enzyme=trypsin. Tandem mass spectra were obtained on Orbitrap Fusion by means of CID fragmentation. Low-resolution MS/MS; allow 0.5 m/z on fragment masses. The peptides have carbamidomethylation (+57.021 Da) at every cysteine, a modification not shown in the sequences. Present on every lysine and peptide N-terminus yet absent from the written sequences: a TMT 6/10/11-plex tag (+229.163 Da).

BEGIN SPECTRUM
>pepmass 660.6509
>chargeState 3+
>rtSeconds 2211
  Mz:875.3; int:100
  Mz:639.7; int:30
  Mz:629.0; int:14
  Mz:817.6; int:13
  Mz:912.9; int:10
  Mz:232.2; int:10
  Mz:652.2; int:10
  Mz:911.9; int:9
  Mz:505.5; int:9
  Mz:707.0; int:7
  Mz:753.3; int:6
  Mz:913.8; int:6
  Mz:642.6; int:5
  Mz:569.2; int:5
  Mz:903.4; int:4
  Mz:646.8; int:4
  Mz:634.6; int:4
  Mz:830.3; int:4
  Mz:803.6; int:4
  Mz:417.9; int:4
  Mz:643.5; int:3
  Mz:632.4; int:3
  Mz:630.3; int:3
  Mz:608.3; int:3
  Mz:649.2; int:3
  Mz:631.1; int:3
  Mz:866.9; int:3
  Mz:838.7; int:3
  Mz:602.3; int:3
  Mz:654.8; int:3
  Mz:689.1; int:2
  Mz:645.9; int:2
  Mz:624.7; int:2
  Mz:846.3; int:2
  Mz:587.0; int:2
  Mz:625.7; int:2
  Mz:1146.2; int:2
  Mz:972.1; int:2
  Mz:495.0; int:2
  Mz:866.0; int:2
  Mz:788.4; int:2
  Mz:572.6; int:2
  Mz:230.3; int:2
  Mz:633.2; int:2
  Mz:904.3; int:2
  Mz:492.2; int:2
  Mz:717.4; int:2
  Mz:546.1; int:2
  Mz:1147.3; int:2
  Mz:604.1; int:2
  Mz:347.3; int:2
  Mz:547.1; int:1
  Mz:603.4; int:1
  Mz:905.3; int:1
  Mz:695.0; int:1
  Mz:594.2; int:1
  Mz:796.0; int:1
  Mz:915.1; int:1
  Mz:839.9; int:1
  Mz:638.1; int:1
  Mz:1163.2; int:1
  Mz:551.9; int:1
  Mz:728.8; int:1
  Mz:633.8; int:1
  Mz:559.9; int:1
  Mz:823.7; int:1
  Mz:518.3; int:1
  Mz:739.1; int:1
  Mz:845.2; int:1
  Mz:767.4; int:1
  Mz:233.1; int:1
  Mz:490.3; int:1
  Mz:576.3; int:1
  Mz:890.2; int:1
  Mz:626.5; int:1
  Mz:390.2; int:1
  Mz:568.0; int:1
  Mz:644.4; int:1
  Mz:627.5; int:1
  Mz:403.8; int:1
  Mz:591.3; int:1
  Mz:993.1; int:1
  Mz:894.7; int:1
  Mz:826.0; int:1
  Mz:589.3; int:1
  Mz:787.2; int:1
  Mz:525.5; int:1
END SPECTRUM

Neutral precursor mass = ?
1978.931 Da; that is (m/z − 1.00728) times 3.

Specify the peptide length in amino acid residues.
Residue count: 14.

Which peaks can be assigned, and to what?
232.2 y2; 652.2 y11++; 417.9 b4++; 632.4 b8++; 689.1 b9++; 817.6 b11++; 875.3 b12++; 654.8 precursor-H2O+++

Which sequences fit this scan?
CQCRPGFQLQEDGR (high, 99%)

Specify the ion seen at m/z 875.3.
Peak at m/z 875.3, assigned b12++: the first 12 residues (CQCRPGFQLQED), charge 2+.